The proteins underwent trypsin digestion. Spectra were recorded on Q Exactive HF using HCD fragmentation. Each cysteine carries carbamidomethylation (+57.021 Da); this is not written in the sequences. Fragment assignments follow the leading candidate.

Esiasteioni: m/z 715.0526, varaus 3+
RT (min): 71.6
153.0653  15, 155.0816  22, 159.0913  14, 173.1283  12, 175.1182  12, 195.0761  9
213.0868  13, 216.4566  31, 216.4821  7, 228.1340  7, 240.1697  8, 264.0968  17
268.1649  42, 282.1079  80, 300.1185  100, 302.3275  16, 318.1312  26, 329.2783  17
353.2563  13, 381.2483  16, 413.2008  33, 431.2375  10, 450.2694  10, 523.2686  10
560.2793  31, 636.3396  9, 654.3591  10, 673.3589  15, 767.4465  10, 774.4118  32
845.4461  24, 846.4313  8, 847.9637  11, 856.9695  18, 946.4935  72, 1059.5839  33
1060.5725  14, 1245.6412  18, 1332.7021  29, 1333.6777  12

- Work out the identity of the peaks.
  175.1182  y(1) +R
431.2375  y(3) +QQ
560.2793  y(4) +E
673.3589  y(5) +I
774.4118  y(6) +T
845.4461  y(7) +A
946.4935  y(8) +T
1059.5839  y(9) +I
1245.6412  y(10) +W
1332.7021  y(11) +S
856.9695  y(15)++
318.1312  b(3) +[Acetyl]-STS
847.9637  y(15)-H2O++
213.0868  b(2)-H2O
300.1185  b(3)-H2O
413.2008  b(4)-H2O
155.0816  internal PG
268.1649  internal LPG
381.2483  internal LPGL
654.3591  internal PGLLSW
159.0913  immonium W

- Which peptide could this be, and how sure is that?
  [Acetyl]-STSLPGLLSWITATIEQQR
Estimated confidence: secure

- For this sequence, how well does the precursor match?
  We calculate m/z 715.0513, so the error is +1.8 ppm.

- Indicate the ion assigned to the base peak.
  That's b(3)-H2O at m/z 300.1185, in other words the first 3 residues (STS), charge 1+ after loss of water.

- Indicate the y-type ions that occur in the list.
  y1, y3, y4, y5, y6, y7, y8, y9, y10, y11 and y15.

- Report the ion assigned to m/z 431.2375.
  For m/z 431.2375, the assignment is y(3): the last 3 residues (QQR), charge 1+.